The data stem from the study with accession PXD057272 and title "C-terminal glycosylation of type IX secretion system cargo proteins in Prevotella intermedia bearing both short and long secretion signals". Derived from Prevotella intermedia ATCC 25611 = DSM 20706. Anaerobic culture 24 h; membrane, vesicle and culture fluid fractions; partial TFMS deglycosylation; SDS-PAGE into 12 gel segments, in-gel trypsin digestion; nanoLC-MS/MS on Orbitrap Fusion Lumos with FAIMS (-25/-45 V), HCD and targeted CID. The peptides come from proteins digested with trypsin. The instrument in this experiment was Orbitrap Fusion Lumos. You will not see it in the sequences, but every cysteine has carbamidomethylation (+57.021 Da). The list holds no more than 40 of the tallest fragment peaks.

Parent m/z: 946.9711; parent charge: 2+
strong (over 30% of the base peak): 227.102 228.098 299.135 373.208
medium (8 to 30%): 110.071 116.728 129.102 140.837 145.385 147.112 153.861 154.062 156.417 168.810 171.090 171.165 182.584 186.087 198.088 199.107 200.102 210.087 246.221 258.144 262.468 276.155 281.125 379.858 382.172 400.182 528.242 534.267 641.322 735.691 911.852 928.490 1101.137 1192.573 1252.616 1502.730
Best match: (ac)-NAATQIHLDADNLTPEK
How sure: 0.85
Mods: acetylation on the N-terminus; Calculated monoisotopic mass: 1891.9276 Da; Error: +0.0 ppm; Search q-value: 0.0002; Neutral mass: 1891.928 Da; Order not fixed by the main ion series: N1-A2, H7-T14
Annotated peaks: 110.07 is immonium H; 129.10 is y1-18; 147.11 is y1; 199.11 is int(TP); 200.10 is a2; 210.09 is b2-18; 227.10 is int(PE); 228.10 is b2; 258.14 is y2-18; 276.16 is y2; 281.13 is b3-18; 299.14 is b3; 373.21 is y3; 382.17 is b4-18; 400.18 is b4; 528.24 is b5; 641.32 is b6; 1252.62 is y11; 1502.73 is b14-18